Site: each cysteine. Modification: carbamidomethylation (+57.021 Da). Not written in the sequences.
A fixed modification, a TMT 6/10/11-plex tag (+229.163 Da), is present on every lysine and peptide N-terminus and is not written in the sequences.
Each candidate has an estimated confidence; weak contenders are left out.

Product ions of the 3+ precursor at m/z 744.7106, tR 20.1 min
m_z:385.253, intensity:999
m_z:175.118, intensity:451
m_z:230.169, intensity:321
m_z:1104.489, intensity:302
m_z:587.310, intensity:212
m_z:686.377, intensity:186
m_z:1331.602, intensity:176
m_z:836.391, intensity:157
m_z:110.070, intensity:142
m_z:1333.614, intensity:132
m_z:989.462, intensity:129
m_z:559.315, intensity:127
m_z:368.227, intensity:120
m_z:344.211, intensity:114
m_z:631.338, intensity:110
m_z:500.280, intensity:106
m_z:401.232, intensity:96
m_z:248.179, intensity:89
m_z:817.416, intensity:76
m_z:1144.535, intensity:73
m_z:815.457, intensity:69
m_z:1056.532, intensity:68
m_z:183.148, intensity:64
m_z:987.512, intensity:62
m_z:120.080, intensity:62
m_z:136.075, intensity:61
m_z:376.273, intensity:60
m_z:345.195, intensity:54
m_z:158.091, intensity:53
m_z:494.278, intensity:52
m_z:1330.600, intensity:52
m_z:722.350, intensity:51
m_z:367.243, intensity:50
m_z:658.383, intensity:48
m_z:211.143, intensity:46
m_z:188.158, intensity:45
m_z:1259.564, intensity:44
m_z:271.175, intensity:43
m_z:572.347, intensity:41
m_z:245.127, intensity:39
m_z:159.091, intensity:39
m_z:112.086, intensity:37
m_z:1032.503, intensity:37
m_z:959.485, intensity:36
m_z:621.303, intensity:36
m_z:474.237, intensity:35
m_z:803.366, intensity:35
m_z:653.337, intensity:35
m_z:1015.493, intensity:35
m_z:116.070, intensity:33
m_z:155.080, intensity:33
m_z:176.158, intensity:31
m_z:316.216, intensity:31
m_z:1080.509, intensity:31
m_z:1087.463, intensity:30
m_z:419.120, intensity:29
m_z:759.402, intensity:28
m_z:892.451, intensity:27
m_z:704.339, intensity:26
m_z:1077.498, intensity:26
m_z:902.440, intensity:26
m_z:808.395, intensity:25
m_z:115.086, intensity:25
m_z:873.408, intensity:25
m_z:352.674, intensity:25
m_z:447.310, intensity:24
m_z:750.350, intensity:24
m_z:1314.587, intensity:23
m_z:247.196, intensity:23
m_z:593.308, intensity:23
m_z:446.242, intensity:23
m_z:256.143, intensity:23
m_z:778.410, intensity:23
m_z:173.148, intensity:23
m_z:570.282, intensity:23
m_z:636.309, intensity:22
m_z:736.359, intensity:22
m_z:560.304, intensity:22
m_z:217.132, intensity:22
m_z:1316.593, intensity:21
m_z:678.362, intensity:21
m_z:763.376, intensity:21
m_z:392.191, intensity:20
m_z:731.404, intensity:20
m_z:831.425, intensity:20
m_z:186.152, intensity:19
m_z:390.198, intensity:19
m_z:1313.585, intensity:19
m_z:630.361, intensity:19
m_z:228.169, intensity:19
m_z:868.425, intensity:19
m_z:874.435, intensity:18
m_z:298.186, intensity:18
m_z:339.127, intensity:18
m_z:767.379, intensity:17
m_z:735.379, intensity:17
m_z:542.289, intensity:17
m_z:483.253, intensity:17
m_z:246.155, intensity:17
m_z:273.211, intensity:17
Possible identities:
- CIGAIAMTEPGAGSDLQGVR 0.90
Mods: only the fixed ones; Molecular formula: C90[13C]4H159N26[15N]O31S2; Mass error: -6.3 ppm; Share of listed intensity explained: 19%; Cleavages seen: 9 of 19; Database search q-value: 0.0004; Measured neutral mass: 2231.110 Da; Order not shown by the fragments: I2-G3, I5-A6, M7-E9, G11-A12, G13-D15, L16-V19
Peak labels: immonium R-NH3 112.086; y1-NH3 158.091; y1 175.118; tag ion 230.169; b1 390.198; b3-H2O 542.289; b3 560.304; y5 572.347; b4 631.338; b6 815.457; y8 831.425; y10 959.485; y11 1056.532

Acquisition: The sample was digested using trypsin. Note that fragmentation was by HCD.